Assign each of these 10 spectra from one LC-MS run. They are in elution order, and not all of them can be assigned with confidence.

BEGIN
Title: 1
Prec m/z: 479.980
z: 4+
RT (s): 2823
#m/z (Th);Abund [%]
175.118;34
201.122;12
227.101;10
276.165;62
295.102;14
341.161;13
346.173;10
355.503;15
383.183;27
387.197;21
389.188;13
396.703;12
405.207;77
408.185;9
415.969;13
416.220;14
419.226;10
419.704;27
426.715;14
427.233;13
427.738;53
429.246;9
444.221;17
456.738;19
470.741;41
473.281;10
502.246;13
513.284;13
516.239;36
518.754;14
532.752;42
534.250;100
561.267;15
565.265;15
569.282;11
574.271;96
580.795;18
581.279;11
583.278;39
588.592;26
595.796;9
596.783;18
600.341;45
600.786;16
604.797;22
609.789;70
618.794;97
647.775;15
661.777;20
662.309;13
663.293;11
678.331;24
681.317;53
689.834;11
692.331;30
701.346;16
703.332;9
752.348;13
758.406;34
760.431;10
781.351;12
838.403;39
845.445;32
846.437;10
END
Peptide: (+27.99)-HELHRHPETAFEETR [high, 85%] or something unlisted [very low, 15%]
Calculated mass: 1915.8925 Da
Explained peaks:
y1: 175.118
internal PE: 227.101
y2: 276.165
b2: 295.102
y5^2: 341.161
b8^3: 355.503
y3-18: 387.197
b9^3: 389.188
y3: 405.207
b3: 408.185
b6^2: 419.704
y4-18: 516.239
b8^2: 532.752
y4: 534.250
b9-18^2: 574.271
b9^2: 583.278
b10-18^2: 609.789
b10^2: 618.794
y5: 681.317
b11^2: 692.331
b5: 701.346
y6: 752.348
b6: 838.403

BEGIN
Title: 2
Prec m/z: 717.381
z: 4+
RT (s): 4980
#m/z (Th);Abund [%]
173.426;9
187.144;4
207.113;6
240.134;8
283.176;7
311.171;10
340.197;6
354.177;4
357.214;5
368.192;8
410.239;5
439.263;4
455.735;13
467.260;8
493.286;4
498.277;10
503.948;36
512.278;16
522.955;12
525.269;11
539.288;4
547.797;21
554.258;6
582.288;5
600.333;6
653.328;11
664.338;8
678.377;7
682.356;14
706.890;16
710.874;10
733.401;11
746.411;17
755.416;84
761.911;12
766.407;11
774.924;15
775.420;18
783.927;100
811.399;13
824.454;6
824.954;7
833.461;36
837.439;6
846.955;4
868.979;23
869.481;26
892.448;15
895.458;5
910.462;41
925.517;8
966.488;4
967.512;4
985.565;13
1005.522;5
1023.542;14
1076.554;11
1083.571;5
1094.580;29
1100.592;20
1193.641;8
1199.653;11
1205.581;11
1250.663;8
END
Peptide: EKPQQAEVIAVGPGGVVDGK(+43.01)EITM(+15.99)QVK [very low, 25%] or EKPQQAEVIAVGPGGVVDGKEITM(+15.99)QVK(+43.01) [very low, 10%] or something unlisted [moderate, 65%]
Explained peaks, taking the likeliest candidate:
b2-18: 240.134
internal VGPG: 311.171
internal PQQ: 354.177
y3-17: 357.214
internal PGGVV: 410.239
b8^2: 455.735
b9^2: 512.278
internal PGGVVD: 525.269
b10-17^2: 539.288
b10^2: 547.797
internal PQQAE: 554.258
internal PQQAEV: 653.328
b6-18: 664.338
b6: 682.356
b7: 811.399
y16^2: 837.439
b8-18: 892.448
b8: 910.462
b9-18: 1005.522
b9: 1023.542
b10-18: 1076.554
b10: 1094.580
b11: 1193.641
b12: 1250.663

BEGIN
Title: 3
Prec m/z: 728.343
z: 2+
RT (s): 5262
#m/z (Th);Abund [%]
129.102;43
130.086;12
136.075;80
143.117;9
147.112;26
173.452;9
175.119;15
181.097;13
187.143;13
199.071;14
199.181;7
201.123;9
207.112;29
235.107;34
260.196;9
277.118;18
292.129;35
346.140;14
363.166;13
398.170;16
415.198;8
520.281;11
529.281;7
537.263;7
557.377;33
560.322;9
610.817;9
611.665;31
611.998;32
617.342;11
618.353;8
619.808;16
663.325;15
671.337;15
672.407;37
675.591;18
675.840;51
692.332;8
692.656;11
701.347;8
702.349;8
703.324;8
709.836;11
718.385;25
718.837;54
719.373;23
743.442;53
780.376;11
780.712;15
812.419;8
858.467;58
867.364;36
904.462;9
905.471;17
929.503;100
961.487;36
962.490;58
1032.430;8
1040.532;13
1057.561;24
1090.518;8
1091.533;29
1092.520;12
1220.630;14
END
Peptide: ESFEGWTGHYIK with an M+2 precursor [very high, 99%]
Calculated mass: 1452.6674 Da
Explained peaks:
y1-18: 129.102
y1-17: 130.086
imm. Y: 136.075
y1: 147.112
b2-18: 199.071
y2: 260.196
b3-18: 346.140
y9-17^2: 537.263
y4: 560.322
y5: 617.342
y6: 718.385
prec-17^2: 718.837
y7: 904.462
y7 M+1: 905.471
y8: 961.487
y8 M+1: 962.490
y9: 1090.518

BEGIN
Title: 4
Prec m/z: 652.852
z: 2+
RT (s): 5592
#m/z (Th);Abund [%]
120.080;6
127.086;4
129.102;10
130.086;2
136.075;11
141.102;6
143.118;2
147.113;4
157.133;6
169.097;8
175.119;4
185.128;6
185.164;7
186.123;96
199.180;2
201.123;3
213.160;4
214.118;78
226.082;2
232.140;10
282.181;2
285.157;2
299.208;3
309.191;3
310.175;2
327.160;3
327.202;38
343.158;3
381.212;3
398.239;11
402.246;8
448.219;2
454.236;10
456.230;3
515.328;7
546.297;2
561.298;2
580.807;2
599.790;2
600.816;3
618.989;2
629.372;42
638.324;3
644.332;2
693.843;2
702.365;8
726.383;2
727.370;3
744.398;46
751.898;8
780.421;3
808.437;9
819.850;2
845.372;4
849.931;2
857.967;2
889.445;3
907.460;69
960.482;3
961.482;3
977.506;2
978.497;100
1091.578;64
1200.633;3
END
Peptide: NVIAYN(+0.98)NLGIGR [very high, 99%]
Calculated mass: 1303.6884 Da
Explained peaks:
imm. Y: 136.075
internal IA-28: 157.133
y1: 175.119
internal IA: 185.128
internal VI-28: 185.164
a2: 186.123
internal VI: 213.160
b2: 214.118
y2: 232.140
internal NLG: 285.157
a3: 299.208
b3-18: 309.191
b3-17: 310.175
b3: 327.202
internal N(+0.98)NL: 343.158
b4-17: 381.212
b4: 398.239
y4: 402.246
y8^2: 454.236
y5: 515.328
y10^2: 546.297
b5: 561.298
y6: 629.372
prec-17^2: 644.332
y7-17: 727.370
y7: 744.398
y8: 907.460
b9: 960.482
y9-17: 961.482
y9: 978.497
y10: 1091.578

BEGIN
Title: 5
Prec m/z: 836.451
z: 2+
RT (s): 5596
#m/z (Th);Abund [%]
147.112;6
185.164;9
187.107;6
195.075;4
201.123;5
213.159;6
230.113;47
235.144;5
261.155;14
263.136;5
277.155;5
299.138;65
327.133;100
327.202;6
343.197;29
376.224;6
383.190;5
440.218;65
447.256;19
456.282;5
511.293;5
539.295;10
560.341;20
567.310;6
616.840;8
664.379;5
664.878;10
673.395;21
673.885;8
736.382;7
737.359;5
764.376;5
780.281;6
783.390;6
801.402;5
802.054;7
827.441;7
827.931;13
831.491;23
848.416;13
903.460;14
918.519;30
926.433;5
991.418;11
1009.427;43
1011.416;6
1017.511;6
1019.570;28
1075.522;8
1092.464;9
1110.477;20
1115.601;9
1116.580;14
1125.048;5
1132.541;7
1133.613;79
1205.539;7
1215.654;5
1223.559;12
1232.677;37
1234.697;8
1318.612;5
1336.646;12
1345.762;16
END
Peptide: YYLVNTSGTILK(+58.01)NK [moderate, 75%] or something unlisted [very low, 25%]
Explained peaks:
y1: 147.112
internal LV-28: 185.164
internal LV: 213.159
y2: 261.155
internal YL: 277.155
a2: 299.138
b2: 327.133
internal LVN: 327.202
internal YLV: 376.224
b3: 440.218
y3: 447.256
y4: 560.341
y10^2: 567.310
y11^2: 616.840
y12-18^2: 664.379
y12-17^2: 664.878
y12^2: 673.395
prec-18^2: 827.441
prec-17^2: 827.931
y7: 831.491
y8: 918.519
y9: 1019.570
y10-18: 1115.601
y10-17: 1116.580
y10: 1133.613
y11-17: 1215.654
y11: 1232.677
y12: 1345.762

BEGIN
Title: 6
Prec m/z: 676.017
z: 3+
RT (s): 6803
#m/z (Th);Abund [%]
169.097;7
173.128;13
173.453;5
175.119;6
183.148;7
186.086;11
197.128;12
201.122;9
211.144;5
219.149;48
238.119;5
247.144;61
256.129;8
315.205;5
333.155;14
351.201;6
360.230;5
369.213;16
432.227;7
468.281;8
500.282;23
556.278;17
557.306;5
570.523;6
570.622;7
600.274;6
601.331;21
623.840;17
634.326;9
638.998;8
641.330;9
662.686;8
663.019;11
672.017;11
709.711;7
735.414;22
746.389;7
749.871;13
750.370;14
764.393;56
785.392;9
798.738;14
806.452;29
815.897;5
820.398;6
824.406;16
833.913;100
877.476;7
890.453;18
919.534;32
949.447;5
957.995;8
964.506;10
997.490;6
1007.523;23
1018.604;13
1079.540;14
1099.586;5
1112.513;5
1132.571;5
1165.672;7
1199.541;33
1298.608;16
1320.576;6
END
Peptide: VFIPASLVSDS(+27.99)YEKDLSK [very low, 20%] or VFIPASLVSDSYEKDLS(+27.99)K [very low, 20%] or something unlisted [low, 60%]
Explained peaks, taking the likeliest candidate:
a2: 219.149
internal PAS-18: 238.119
b2: 247.144
internal PAS: 256.129
y6-18^2: 351.201
b3: 360.230
internal IPAS: 369.213
internal PASLV: 468.281
y15^3: 556.278
y10^2: 600.274
y13^2: 749.871
y13^2 M+1: 750.370
y14^2: 785.392
y15^2: 833.913
y16^2: 890.453
y8: 997.490
y9: 1112.513
y10: 1199.541
y11: 1298.608

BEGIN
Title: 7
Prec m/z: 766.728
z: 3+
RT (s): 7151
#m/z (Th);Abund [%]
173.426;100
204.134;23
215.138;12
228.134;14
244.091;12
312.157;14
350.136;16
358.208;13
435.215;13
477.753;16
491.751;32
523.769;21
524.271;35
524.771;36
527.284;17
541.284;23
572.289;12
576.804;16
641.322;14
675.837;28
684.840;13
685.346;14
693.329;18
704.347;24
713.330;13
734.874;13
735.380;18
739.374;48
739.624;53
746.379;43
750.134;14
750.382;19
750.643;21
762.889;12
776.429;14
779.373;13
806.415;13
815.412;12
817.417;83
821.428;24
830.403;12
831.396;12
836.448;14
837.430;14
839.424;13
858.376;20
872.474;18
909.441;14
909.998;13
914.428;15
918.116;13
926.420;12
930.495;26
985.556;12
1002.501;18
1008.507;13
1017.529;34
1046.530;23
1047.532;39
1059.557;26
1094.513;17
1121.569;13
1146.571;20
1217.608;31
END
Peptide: RPDK(+58.01)DAQLVAESIASQLENR [very low, 35%] or something unlisted [moderate, 65%]
Explained peaks:
b7^2: 435.215
b8^2: 491.751
b9^2: 541.284
b10^2: 576.804
b11^2: 641.322
b12-18^2: 675.837
b12^2: 684.840
b12^2 M+1: 685.346
y6: 746.379
y15-17^2: 806.415
y7: 817.417
y8: 930.495
y9: 1017.529
y10: 1146.571
y11: 1217.608

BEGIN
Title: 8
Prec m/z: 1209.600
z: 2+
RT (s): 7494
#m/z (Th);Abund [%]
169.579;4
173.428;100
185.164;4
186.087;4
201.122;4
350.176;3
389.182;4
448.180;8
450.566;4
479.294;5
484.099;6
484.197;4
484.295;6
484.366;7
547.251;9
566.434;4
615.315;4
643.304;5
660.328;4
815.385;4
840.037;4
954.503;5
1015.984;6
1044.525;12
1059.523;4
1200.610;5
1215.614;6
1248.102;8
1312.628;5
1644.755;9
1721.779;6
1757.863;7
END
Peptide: NADFVILDDSLSAEEYGVGFKK with an M+1 precursor [high, 90%]
Calculated mass: 2416.1798 Da
Explained peaks:
b2: 186.087
b4: 448.180
y4: 479.294
b5: 547.251
b6-17: 643.304
b6: 660.328
y15: 1644.755
y16: 1757.863

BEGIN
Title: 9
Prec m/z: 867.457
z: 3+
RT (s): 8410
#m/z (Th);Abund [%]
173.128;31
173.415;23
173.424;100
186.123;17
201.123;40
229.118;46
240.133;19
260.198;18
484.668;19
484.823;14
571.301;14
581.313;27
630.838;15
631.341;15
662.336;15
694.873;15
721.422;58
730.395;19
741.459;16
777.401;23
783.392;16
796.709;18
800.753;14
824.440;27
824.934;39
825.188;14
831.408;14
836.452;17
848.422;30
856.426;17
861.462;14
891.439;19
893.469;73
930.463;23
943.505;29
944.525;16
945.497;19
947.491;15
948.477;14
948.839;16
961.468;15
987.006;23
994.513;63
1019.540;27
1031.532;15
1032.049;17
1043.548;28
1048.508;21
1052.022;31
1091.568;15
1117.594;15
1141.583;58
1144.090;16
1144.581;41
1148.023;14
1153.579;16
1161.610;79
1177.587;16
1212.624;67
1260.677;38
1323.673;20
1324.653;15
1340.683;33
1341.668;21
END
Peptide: SLIGKEISDFAVQAFTGN(+0.98)GFKEIK [very high, 98%]
Calculated mass: 2599.3534 Da
Explained peaks:
a2: 173.128
internal GK: 186.123
b2: 201.123
y2: 260.198
y10^2: 571.301
b11^2: 581.313
b12^2: 630.838
b12^2 M+1: 631.341
y12-17^2: 662.336
b13^2: 694.873
y6: 721.422
b14^2: 730.395
b7: 741.459
y22^3: 800.753
y7: 836.452
prec-18^3: 861.462
y8: 893.469
y17^2: 930.463
b9: 943.505
y18^2: 987.006
y9: 994.513
y10: 1141.583
y21^2: 1144.090
b11-17: 1144.581
b11: 1161.610
y11: 1212.624
b12: 1260.677
y12-17: 1323.673
y12: 1340.683

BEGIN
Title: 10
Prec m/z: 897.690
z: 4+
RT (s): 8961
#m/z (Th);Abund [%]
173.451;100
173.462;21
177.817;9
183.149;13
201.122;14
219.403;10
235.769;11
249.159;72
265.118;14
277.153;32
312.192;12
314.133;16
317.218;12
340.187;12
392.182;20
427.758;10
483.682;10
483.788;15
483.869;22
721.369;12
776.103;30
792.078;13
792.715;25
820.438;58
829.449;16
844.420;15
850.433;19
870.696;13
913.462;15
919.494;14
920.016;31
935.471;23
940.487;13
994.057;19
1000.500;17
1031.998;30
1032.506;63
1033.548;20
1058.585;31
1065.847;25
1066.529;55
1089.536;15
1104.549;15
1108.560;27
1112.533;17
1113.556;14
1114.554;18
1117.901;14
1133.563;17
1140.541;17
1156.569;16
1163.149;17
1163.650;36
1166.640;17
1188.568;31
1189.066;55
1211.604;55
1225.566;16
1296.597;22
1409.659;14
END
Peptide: YLDPPLHEFVPTDPEDIKALAEDMGM(+15.99)TVEAVK with an M+1 precursor [high, 85%] or something unlisted [very low, 15%]
Calculated mass: 3585.7259 Da
Explained peaks:
a2: 249.159
b2: 277.153
internal PTD: 314.133
y3: 317.218
b3: 392.182
internal PPLHEF: 721.369
y22^3: 792.715
y8: 850.433
y19^2: 1031.998
y10-64: 1032.506
y29^3: 1065.847
b19^2: 1089.536
b9: 1112.533
y22-64^2: 1156.569
y22^2: 1188.568
y22^2 M+1: 1189.066
b10: 1211.604
y12: 1296.597
y13: 1409.659

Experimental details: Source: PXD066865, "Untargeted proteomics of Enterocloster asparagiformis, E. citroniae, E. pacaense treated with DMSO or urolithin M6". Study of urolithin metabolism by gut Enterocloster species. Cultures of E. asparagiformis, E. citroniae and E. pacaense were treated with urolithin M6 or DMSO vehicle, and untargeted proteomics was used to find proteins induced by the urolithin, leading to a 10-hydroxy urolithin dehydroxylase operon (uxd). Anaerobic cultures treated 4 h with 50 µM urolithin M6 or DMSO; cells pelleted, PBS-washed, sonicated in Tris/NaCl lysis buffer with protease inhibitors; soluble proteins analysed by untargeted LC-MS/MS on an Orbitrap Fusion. Sample details: material: cell lysate; treatment: vehicle (DMSO); time: 4 h. Proteolytic enzyme: trypsin. Instrument | Orbitrap Fusion.